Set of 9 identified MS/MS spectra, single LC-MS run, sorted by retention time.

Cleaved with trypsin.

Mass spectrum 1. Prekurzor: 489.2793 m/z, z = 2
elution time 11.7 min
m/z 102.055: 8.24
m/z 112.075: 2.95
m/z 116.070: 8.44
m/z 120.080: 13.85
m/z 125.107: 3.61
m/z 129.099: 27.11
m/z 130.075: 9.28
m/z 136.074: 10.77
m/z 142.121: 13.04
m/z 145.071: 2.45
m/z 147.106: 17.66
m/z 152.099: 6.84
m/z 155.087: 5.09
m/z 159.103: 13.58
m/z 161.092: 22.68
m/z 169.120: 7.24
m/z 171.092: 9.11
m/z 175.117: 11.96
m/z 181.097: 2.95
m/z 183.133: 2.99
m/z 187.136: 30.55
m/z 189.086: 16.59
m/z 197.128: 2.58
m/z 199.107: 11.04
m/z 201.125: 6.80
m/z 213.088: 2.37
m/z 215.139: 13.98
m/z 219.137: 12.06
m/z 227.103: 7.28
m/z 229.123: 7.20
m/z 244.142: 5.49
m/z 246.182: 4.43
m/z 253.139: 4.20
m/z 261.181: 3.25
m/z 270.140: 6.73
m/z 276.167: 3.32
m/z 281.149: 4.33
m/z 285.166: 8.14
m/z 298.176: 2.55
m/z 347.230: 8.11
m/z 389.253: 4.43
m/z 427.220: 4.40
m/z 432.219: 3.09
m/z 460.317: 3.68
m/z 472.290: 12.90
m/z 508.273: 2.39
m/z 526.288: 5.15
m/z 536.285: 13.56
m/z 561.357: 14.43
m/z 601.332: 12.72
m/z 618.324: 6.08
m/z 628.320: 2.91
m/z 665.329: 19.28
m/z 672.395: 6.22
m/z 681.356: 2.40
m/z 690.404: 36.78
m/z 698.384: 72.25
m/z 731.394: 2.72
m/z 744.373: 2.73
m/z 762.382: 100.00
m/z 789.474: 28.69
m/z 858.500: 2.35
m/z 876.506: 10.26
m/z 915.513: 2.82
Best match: TSVETLTVK (confidence 99%)
Fragment ions: imm(E) at 102.055 | a2 at 161.092 | b2 at 189.086 | y2 at 246.182 | y3 at 347.230 | y4 at 460.317 | y5 at 561.357 | y6-H2O at 672.395 | y6 at 690.404 | y7 at 789.474 | y8-H2O at 858.500 | y8 at 876.506

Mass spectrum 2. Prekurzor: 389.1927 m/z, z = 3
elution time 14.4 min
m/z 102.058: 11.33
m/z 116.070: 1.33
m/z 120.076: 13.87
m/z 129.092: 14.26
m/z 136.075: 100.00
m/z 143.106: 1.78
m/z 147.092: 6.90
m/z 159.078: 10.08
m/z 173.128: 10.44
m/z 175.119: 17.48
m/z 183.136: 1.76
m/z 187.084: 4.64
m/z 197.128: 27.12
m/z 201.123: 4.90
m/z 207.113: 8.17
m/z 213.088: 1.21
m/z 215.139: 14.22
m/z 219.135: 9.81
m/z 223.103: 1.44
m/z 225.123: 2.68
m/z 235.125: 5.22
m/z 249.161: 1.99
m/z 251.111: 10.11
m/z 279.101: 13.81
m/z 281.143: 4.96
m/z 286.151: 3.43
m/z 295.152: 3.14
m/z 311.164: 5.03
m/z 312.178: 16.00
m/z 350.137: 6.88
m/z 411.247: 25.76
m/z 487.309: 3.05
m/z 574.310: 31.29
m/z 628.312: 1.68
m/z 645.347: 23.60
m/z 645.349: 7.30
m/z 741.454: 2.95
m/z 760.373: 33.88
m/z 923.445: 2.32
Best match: ELYDAYVHR (confidence 99%)
Fragment ions: imm(Y) at 136.075 | y1 at 175.119 | a2 at 215.139 | b2-H2O at 225.123 | y2-NH3 at 295.152 | y2 at 312.178 | internal-YDA at 350.137 | y3 at 411.247 | y4 at 574.310 | y5 at 645.347 | y6 at 760.373 | y7 at 923.445

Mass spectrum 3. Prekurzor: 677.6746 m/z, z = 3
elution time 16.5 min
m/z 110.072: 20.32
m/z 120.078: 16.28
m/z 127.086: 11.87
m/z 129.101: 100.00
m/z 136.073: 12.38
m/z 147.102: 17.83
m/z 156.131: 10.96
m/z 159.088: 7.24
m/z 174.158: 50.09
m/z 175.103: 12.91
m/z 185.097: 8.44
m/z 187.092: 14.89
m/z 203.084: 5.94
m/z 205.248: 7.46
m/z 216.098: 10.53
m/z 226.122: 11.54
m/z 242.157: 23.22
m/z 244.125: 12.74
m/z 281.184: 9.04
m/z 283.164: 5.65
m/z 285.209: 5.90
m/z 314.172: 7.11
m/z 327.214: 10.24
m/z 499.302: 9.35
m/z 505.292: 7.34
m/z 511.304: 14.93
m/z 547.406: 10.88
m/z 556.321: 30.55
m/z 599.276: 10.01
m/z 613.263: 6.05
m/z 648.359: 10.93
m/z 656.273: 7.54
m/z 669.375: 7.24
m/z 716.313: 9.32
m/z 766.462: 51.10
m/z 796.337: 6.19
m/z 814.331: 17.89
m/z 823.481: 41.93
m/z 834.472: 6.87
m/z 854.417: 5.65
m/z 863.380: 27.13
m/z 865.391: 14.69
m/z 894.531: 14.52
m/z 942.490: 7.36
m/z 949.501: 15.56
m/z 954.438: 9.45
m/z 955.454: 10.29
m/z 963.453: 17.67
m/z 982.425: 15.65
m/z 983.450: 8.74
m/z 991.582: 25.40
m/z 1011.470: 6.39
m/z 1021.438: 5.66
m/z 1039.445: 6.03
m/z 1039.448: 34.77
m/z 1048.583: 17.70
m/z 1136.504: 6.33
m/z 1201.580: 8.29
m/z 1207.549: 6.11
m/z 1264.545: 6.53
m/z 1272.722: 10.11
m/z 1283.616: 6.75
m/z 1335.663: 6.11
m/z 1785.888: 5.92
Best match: FGGHYVQGHVDSVATITSR (confidence 90%)
Fragment ions: imm(H) at 110.072 | imm(F) at 120.078 | imm(Y) at 136.073 | b11++ at 599.276 | y6 at 648.359 | y8 at 834.472 | y18++ at 942.490 | y9 at 949.501 | a9 at 955.454 | b9 at 983.450 | y10 at 1048.583

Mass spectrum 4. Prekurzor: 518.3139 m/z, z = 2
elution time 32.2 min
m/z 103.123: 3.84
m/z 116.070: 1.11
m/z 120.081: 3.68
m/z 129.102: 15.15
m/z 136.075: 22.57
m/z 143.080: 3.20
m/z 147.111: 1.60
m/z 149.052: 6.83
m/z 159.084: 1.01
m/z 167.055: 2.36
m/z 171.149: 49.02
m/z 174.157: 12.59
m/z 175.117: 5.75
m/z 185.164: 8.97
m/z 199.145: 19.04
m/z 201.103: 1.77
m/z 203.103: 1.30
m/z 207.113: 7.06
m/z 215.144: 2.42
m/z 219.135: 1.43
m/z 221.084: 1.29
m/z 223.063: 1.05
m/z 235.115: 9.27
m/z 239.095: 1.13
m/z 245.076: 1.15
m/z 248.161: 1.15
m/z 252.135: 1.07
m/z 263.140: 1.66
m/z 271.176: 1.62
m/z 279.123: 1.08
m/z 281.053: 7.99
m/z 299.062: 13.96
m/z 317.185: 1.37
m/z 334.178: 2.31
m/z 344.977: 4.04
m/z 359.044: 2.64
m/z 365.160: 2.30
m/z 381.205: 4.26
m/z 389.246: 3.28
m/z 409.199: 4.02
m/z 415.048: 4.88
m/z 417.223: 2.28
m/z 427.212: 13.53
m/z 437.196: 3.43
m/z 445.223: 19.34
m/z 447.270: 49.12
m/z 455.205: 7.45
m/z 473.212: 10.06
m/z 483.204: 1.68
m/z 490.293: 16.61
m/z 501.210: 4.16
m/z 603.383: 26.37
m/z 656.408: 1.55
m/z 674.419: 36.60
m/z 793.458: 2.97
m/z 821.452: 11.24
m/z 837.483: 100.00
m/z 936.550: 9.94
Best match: VVYALTTIR (confidence 99%)
Fragment ions: imm(Y) at 136.075 | a2 at 171.149 | y1 at 175.117 | b2 at 199.145 | internal-TT at 203.103 | internal-VY at 263.140 | y2-NH3 at 271.176 | internal-VYA at 334.178 | y3 at 389.246 | y4 at 490.293 | y5 at 603.383 | y6-H2O at 656.408 | y6 at 674.419 | y7 at 837.483 | y8 at 936.550

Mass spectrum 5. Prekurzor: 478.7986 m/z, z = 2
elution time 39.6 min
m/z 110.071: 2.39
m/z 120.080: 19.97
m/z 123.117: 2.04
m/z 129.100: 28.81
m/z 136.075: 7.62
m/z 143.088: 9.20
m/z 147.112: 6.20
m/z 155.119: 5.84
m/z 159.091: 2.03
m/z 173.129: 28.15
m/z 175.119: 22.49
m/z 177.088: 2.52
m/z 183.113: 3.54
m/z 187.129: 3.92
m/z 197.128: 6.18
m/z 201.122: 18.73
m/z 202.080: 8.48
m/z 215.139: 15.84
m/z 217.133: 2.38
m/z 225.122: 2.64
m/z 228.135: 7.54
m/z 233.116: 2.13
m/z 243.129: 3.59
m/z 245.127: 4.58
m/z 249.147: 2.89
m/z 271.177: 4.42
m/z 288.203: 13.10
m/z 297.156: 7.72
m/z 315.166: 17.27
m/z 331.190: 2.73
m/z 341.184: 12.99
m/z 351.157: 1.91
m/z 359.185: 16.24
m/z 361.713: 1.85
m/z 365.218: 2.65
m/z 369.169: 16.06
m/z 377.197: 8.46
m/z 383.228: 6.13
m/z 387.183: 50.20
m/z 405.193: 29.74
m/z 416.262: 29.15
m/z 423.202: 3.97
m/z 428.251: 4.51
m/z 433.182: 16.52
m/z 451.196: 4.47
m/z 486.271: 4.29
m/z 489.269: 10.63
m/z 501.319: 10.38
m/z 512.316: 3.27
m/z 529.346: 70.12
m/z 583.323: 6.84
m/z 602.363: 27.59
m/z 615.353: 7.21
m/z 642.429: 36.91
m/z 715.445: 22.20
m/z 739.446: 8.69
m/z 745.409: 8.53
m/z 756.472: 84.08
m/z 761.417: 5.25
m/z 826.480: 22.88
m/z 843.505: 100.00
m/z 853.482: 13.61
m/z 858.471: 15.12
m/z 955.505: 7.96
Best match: LSNLLQLR (confidence 99%)
Fragment ions: a2 at 173.129 | y1 at 175.119 | b2-H2O at 183.113 | b2 at 201.122 | internal-NL at 228.135 | y2-NH3 at 271.177 | y2 at 288.203 | b3-H2O at 297.156 | b3 at 315.166 | y3 at 416.262 | b4 at 428.251 | y4-NH3 at 512.316 | y4 at 529.346 | y5 at 642.429 | y6-NH3 at 739.446 | y6 at 756.472 | y7-NH3 at 826.480 | y7 at 843.505

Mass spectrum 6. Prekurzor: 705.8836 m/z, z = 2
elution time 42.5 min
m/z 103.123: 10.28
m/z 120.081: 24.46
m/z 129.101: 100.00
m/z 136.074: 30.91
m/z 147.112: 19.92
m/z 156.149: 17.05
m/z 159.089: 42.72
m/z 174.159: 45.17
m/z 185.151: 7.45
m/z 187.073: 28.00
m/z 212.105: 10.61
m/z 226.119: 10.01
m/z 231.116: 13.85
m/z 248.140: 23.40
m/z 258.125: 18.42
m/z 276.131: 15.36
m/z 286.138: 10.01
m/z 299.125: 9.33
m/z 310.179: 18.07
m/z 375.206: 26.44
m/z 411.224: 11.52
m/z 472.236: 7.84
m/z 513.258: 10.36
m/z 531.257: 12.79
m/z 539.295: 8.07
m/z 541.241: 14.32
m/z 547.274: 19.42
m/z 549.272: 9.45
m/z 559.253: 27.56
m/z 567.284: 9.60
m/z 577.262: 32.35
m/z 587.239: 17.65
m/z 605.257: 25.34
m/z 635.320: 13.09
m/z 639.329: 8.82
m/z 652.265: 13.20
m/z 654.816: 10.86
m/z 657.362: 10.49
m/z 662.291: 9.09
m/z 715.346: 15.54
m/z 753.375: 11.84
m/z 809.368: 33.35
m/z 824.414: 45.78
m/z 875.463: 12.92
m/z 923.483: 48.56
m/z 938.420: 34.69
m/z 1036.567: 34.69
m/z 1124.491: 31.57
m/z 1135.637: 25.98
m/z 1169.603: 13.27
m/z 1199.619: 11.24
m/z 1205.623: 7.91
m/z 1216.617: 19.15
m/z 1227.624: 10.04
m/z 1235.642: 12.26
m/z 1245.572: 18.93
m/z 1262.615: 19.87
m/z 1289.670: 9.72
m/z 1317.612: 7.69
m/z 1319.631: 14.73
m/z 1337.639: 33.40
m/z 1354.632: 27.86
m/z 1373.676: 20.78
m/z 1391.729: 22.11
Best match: QFVIVANDITYK (confidence 99%)
Fragment ions: imm(F) at 120.081 | y1-H2O at 129.101 | imm(Y) at 136.074 | y1 at 147.112 | a2 at 248.140 | b2-H2O at 258.125 | b2 at 276.131 | y2 at 310.179 | b3 at 375.206 | y3 at 411.224 | y5 at 639.329 | y6 at 753.375 | y7 at 824.414 | y8 at 923.483 | y9 at 1036.567 | y10 at 1135.637

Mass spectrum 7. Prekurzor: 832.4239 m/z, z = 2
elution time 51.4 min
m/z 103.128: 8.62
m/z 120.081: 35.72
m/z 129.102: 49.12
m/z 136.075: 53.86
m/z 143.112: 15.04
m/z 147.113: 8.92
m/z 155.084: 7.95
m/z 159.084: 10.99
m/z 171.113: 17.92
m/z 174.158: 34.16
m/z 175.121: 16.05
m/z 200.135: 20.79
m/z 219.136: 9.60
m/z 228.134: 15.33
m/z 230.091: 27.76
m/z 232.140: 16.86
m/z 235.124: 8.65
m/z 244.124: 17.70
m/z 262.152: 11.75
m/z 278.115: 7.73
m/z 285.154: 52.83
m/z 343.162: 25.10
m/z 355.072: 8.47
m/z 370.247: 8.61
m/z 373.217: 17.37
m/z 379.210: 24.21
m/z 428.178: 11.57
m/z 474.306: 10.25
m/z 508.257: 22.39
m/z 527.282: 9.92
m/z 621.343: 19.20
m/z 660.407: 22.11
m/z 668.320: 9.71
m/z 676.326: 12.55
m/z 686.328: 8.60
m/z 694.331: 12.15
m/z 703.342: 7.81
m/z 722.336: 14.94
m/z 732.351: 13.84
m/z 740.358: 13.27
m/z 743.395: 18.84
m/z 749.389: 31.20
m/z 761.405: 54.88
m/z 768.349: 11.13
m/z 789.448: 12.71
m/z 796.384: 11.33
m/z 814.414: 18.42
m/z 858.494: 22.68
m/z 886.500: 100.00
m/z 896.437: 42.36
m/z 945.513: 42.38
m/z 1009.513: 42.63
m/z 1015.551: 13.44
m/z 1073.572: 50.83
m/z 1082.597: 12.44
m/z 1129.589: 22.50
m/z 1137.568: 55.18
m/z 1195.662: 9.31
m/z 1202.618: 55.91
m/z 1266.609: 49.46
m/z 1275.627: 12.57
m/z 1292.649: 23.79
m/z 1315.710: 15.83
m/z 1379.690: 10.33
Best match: VANLEQLM(+15.99)QLEFGR (confidence 99%)
Fragment ions: imm(F) at 120.081 | b2 at 171.113 | y1 at 175.121 | y2 at 232.140 | b3 at 285.154 | y3 at 379.210 | y4 at 508.257 | b5 at 527.282 | y5 at 621.343 | y6 at 749.389 | y7 at 896.437 | y8-CH4SO at 945.513 | y8 at 1009.513 | y9-CH4SO at 1073.572 | y9 at 1137.568 | y10-CH4SO at 1202.618 | y10 at 1266.609 | y11 at 1379.690

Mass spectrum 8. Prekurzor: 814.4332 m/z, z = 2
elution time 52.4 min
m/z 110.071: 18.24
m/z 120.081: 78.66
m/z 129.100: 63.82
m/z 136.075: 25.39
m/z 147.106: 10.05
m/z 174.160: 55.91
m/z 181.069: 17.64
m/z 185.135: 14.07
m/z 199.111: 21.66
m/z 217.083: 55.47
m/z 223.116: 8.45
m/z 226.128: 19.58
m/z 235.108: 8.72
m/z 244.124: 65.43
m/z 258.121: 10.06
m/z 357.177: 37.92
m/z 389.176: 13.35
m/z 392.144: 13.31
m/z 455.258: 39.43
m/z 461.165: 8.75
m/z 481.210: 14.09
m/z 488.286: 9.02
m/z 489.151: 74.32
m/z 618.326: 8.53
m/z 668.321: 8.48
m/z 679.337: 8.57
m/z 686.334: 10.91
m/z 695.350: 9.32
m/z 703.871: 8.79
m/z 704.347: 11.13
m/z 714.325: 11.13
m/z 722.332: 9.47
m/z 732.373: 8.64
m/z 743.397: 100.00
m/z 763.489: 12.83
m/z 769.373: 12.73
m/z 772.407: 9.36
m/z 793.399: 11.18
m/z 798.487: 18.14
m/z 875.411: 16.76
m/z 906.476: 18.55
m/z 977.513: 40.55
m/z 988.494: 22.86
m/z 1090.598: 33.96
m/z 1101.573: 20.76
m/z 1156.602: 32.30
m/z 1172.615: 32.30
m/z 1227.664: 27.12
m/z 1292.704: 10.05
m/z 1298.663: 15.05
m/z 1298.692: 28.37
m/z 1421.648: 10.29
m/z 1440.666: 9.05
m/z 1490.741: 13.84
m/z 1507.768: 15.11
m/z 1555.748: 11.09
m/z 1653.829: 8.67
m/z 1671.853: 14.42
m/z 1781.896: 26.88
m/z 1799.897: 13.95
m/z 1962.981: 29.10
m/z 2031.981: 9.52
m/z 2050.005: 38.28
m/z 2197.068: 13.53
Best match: NELVALLEEENVQK (confidence 90%)
Fragment ions: y1-H2O at 129.100 | b3 at 357.177 | y4 at 488.286 | y7 at 875.411 | y8 at 988.494 | y9 at 1101.573 | y10 at 1172.615

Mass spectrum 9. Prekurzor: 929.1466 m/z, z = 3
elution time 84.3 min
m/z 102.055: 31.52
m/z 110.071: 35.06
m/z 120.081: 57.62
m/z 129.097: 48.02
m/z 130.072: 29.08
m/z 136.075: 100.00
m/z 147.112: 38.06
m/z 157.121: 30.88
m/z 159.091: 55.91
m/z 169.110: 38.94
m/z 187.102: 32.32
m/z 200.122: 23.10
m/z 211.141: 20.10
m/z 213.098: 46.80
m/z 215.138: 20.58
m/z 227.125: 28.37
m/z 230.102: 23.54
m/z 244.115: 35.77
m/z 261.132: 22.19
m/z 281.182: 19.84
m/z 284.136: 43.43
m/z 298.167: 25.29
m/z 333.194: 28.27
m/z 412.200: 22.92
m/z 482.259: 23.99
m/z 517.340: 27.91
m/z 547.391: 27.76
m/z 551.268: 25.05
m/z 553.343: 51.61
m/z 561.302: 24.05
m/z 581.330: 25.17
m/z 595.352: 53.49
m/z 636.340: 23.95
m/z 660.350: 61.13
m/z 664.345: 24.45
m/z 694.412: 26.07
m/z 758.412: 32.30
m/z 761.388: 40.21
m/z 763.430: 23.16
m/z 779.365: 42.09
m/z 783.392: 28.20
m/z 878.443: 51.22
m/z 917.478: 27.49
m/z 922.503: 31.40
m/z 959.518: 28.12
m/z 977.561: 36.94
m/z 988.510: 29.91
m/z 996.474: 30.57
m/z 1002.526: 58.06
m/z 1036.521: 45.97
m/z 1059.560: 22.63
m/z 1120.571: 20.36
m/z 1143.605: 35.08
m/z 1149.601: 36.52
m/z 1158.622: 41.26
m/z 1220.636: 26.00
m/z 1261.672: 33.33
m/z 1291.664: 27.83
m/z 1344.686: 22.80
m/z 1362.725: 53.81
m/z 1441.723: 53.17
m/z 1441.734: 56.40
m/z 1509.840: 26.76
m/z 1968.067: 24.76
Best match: VPEAALLSLTYGEPDAGVNEVVDIWK (confidence 90%)
Fragment ions: imm(E) at 102.055 | imm(Y) at 136.075 | y1 at 147.112 | imm(W) at 159.091 | y2 at 333.194 | internal-PEAAL at 482.259 | y4 at 561.302 | b6 at 581.330 | b7 at 694.412 | b8-H2O at 763.430 | b10-H2O at 977.561 | y8 at 1002.526 | b11 at 1158.622 | b13 at 1344.686 | b14 at 1441.734